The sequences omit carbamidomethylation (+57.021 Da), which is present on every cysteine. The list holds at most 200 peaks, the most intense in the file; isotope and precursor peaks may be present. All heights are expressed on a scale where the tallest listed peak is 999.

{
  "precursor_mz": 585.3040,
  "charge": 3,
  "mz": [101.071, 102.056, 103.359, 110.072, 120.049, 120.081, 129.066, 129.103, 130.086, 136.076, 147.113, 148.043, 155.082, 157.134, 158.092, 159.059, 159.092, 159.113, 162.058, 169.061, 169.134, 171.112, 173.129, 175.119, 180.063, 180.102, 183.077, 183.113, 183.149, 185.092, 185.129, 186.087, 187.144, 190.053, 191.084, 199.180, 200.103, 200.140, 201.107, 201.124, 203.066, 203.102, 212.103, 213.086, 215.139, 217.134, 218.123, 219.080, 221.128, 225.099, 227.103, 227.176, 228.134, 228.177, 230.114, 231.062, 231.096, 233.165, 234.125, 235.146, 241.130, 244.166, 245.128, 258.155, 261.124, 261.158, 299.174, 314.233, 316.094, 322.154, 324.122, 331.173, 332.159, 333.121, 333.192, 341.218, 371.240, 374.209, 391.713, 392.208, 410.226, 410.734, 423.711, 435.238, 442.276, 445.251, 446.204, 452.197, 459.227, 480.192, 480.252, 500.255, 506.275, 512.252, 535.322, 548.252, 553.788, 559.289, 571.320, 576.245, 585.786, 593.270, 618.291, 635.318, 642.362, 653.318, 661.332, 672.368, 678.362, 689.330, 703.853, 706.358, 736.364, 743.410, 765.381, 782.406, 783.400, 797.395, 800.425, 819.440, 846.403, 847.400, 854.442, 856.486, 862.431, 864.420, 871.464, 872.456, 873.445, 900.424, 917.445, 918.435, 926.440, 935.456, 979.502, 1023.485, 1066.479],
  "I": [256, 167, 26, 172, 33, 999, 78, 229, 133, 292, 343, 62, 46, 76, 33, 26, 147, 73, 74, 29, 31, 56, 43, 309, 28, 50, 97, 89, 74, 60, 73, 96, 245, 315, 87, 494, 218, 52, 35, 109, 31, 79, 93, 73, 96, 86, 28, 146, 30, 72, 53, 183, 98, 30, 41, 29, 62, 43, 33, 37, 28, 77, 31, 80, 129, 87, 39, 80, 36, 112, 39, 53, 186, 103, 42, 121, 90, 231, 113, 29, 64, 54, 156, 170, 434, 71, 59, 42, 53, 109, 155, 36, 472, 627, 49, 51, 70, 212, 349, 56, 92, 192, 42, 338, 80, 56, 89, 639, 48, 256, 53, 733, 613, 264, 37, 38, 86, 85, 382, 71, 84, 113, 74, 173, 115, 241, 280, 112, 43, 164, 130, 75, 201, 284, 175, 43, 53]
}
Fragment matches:
  101.07 Q immonium
  102.06 E immonium
  120.08 F immonium
  158.09 y1-NH3
  175.12 y1
  199.18 a2
  218.12 y3 2+
  227.18 b2
  228.18 b2 iso1
  245.13 y4-NH3 2+
  258.16 y2-CH4SO
  322.15 y2
  333.12 internal M[Oxidation]AN
  371.24 y3-CH4SO
  374.21 b3
  423.71 y7-H2O 2+
  435.24 y3
  442.28 y4-CH4SO
  445.25 b4
  446.20 internal LM[Oxidation]AN
  459.23 y8-H2O 2+
  480.19 internal M[Oxidation]ANF
  506.28 y4
  559.29 b5
  571.32 y5-CH4SO
  618.29 y5-NH3
  635.32 y5
  642.36 b6-CH4SO
  672.37 y6-CH4SO
  678.36 a6
  689.33 b6-NH3
  706.36 b6
  736.36 y6
  800.43 y7-CH4SO
  819.44 b7
  846.40 y7-H2O
  847.40 y7-NH3
  864.42 y7
  871.46 y8-CH4SO
  872.46 b8-H2O
  873.45 b8-NH3
  917.45 y8-H2O
  918.44 y8-NH3
  935.46 y8
Proposed peptide: ILM[Oxidation]ANFLAQTEALM[Oxidation]R - almost certain, 99%
Calculated mass: 1752.8903 Da
Error: -0.1 ppm
Backbone bonds with an ion: 13 of 14
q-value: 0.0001
Protein match: Glucose-6-phosphate isomerase (gpia, A0A8M1PDD1)
Precursor neutral mass: 1752.890 Da

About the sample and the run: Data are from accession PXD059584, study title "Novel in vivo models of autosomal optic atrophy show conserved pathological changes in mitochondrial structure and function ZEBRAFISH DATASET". Species sampled: Danio rerio. Sample conditions: material: larval heads. Digestion protease: trypsin. Data acquired on Q Exactive. Note that fragments of known charge are reported as if singly charged.